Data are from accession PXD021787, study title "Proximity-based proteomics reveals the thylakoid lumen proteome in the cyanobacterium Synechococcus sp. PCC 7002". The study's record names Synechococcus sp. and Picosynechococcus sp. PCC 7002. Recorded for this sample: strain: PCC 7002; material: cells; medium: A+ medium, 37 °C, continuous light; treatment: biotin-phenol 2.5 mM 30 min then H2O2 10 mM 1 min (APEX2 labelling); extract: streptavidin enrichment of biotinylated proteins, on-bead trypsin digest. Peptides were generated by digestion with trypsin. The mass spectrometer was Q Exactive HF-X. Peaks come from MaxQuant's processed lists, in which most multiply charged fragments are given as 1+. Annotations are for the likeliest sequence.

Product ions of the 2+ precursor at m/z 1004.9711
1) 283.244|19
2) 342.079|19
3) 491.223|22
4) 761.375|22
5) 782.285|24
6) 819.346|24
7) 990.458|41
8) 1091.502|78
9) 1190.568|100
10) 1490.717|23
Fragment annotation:
990.458 → y10
1091.502 → y11
1190.568 → y12
1490.717 → y15
Interpretation: SPNGYSNVVTNDNGAGLSSR
Posterior probability: 0.60
Other possibilities: something else, 0.40
Precursor neutral mass: 2007.928 Da